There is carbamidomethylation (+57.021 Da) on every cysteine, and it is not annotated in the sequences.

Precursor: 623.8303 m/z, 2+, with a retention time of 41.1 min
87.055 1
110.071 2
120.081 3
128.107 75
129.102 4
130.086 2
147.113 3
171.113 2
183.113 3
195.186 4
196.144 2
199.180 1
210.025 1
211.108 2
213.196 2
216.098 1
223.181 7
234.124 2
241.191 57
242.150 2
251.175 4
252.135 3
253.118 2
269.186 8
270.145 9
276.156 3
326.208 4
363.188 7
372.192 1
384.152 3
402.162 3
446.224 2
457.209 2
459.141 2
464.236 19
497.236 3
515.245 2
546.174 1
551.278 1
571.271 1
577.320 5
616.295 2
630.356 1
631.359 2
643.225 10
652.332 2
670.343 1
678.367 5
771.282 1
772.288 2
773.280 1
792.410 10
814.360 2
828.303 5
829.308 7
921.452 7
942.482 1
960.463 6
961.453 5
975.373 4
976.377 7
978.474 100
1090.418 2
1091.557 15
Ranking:
  (ac)-LIGENTITSEK (75%)
Observed mass: 1245.646 Da
Fragment matches:
- N immonium, 87.06
- a1, 128.11
- y1-H2O, 129.10
- y1-NH3, 130.09
- y1, 147.11
- internal-IG, 171.11
- internal-NT, 216.10
- a2, 241.19
- b2-H2O, 251.18
- b2, 269.19
- y2, 276.16
- b3, 326.21
- y3, 363.19
- internal-GENT, 402.16
- y4-H2O, 446.22
- y4, 464.24
- b5-H2O, 551.28
- y5, 577.32
- b6-H2O, 652.33
- b6, 670.34
- y6, 678.37
- y7, 792.41
- y8, 921.45
- y9-H2O, 960.46
- y9-NH3, 961.45
- y9, 978.47
- y10, 1091.56

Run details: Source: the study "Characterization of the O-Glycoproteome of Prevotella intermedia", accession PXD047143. Species of origin: Prevotella intermedia ATCC 25611 = DSM 20706. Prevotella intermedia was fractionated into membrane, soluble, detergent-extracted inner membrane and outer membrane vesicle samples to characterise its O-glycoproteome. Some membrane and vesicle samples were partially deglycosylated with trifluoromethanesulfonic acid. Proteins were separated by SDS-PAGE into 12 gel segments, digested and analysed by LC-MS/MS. The sample: strain: ATCC 25611. Digestion of the proteins employed trypsin. Instrument | Orbitrap Fusion Lumos.